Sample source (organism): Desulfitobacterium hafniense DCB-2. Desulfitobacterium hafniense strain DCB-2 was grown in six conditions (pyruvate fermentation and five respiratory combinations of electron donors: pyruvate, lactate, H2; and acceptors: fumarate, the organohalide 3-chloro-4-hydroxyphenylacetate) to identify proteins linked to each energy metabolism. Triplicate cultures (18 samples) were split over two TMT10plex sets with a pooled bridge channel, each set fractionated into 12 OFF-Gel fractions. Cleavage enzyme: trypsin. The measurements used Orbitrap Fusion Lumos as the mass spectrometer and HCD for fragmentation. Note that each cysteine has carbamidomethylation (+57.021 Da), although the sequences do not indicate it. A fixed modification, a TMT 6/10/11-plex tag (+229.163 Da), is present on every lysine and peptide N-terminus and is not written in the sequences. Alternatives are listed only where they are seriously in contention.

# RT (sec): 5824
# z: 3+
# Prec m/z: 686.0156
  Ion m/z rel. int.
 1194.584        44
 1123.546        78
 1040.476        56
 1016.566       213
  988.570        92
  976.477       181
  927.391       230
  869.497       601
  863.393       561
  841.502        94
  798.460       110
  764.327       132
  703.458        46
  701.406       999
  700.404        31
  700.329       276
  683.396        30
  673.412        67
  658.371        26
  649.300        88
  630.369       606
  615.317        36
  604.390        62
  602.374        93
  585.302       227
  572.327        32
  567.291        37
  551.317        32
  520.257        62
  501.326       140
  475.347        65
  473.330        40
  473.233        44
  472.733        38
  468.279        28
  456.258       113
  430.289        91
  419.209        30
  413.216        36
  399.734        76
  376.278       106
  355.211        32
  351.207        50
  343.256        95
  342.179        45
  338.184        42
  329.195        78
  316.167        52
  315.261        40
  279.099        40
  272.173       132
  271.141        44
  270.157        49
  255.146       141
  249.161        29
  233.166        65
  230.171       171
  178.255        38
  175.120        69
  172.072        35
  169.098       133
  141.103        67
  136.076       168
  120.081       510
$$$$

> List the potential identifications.
ISAEAPAFIYDETM[+15.9949]PR (prob. 0.99)

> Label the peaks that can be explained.
120.081 = immonium F | 136.076 = immonium Y | 141.103 = int AP-CO | 169.098 = int AP | 175.120 = y1+ | 230.171 = tag ion | 255.146 = y2-NH3+ | 272.173 = y2+ | 279.099 = int YD | 315.261 = a1+ | 316.167 = int PAF | 343.256 = b1+ | 355.211 = y3-CH4SO+ | 419.209 = y3+ | 430.289 = b2+ | 456.258 = y4-CH4SO+ | 473.330 = a3+ | 501.326 = b3+ | 520.257 = y4+ | 585.302 = y5-CH4SO+ | 602.374 = a4+ | 630.369 = b4+ | 649.300 = y5+ | 673.412 = a5+ | 683.396 = b5-H2O+ | 700.329 = y6-CH4SO+ | 701.406 = b5+ | 764.327 = y6+ | 798.460 = b6+ | 841.502 = a7+ | 863.393 = y7-CH4SO+ | 869.497 = b7+ | 927.391 = y7+ | 976.477 = y8-CH4SO+ | 988.570 = a8+ | 1016.566 = b8+ | 1040.476 = y8+ | 1123.546 = y9-CH4SO+ | 1194.584 = y10-CH4SO+

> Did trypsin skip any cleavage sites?
Missed sites: 0.

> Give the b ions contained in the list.
b1, b2, b3, b4, b5, b6, b7 and b8.

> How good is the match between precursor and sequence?
The theoretical value, m/z 686.0135, yields a relative error of +3.1 ppm.